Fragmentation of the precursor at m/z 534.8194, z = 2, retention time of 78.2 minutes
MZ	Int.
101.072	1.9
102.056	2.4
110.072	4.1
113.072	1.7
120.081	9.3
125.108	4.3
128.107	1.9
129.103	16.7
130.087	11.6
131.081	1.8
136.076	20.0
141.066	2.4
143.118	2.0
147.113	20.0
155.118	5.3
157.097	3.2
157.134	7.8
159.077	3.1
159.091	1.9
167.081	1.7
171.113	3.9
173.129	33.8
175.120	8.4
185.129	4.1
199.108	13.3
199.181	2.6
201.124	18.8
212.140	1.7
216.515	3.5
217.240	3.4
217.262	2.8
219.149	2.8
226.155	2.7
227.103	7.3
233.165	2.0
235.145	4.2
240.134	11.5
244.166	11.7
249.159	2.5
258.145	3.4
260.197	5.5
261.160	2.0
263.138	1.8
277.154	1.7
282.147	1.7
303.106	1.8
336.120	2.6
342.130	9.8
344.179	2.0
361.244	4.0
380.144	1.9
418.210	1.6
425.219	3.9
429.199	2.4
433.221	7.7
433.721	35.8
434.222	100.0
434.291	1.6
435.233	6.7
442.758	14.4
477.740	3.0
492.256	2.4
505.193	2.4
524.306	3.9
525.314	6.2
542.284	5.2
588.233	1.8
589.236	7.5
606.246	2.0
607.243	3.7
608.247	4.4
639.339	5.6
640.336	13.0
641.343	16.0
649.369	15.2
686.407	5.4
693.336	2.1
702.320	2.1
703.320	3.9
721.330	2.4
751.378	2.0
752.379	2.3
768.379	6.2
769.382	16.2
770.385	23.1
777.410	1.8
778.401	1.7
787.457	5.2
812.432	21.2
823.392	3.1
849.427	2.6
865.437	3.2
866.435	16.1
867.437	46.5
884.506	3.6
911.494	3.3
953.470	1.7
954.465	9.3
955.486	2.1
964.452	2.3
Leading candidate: IAPTTELVPK
Reliability: 0.90
Other possibilities: none
Elemental formula: C49H85N11O15
Mass error: +1.5 ppm
Explained intensity: 14%
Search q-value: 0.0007
From protein: Intermembrane lipid transfer protein VPS13A (VPS13A, Q96RL7)
Position in protein: 1709-1718
Organism: Homo sapiens
Observed mass: 1067.624 Da
Fragment matches: 147.113 [y1], 129.103 [y1-H2O], 442.758 [y8^2], 244.166 [y2], 130.087 [y1-NH3], 157.134 [a2], 686.407 [y6], 787.457 [y7], 185.129 [b2], 884.506 [y8], 226.155 [y2-H2O], 102.056 [imm E]
Further peaks fit a co-eluting peptide: GTVYLTPYR (2+, m/z 535.29): 159.077 [b2], 175.120 [y1], 258.145 [b3], 435.233 [y3], 649.369 [y5], 812.432 [y6], 911.494 [y7]

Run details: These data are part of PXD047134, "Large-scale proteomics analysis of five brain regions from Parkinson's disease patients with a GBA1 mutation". The sample is from Homo sapiens. Sample details: material: brain tissue; clinical group: idiopathic Parkinson's disease. The digesting enzyme was trypsin. Acquisition: HCD on Q Exactive HF.